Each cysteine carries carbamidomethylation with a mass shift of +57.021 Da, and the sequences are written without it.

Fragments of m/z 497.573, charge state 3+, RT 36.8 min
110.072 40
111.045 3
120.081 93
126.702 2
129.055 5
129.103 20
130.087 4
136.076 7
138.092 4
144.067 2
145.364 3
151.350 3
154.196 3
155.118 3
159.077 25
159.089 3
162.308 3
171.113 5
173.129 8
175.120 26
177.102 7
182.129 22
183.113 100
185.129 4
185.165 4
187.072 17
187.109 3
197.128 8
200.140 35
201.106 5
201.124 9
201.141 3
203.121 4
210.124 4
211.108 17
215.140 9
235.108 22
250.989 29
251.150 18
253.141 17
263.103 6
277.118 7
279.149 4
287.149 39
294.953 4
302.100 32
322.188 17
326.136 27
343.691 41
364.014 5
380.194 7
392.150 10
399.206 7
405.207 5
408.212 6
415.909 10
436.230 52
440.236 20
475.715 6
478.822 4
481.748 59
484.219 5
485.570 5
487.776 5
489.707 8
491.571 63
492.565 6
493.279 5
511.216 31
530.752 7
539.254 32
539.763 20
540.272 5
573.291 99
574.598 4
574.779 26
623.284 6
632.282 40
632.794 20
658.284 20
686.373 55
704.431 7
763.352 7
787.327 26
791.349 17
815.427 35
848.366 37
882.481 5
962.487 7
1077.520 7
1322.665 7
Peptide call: QVDADFELHNFR [99%]
Modified residues: none; Intensity explained: 62%; Bond coverage: 9 of 11; Observed mass: 1489.697 Da
Fragment matches:
  110.07 immonium H
  120.08 immonium F
  159.08 internal-DA-CO
  175.12 y1
  187.07 internal-DA
  200.14 a2
  201.14 a2 isotope
  210.12 b2-H2O
  211.11 b2-NH3
  235.11 internal-DF-CO
  251.15 internal-LH
  263.10 internal-DF
  277.12 internal-FE
  287.15 y4^2
  302.10 internal-DAD
  322.19 y2
  326.14 b3-NH3
  343.69 y5^2
  380.19 internal-ELH
  399.21 y6-H2O^2
  408.21 y6^2
  436.23 y3
  481.75 y7^2
  491.57 precursor-H2O^3
  511.22 b5-H2O
  530.75 y8-NH3^2
  539.25 y8^2
  573.29 y4
  574.78 y9^2
  623.28 y10-H2O^2
  658.28 b6-H2O
  686.37 y5
  787.33 b7-H2O
  962.49 y7
  1077.52 y8

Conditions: Sample species: Homo sapiens. The data were collected using HCD fragmentation.